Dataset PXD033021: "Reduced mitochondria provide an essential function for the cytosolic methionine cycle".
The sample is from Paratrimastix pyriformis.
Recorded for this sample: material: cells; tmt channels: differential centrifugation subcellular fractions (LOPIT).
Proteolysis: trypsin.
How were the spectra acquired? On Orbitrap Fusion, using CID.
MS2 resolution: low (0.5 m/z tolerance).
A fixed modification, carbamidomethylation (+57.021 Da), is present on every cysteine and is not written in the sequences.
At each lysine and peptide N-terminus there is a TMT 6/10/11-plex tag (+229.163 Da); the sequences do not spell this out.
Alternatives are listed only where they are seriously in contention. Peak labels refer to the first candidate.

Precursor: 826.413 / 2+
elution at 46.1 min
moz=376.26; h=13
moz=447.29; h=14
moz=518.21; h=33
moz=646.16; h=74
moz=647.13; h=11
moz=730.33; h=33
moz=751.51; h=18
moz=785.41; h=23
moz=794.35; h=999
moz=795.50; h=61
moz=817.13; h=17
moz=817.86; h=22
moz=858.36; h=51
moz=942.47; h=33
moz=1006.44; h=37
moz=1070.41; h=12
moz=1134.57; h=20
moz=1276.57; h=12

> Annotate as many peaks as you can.
376.26,y1
447.29,y2
646.16,b4
647.13,b4 isotope
794.35,y5
795.50,y5 isotope
858.36,b6
1006.44,y7
1276.57,b10

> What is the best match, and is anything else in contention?
CGAQPDM[+15.9949]EAAK (prob. 99%)

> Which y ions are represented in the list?
y1, y2, y5 and y7.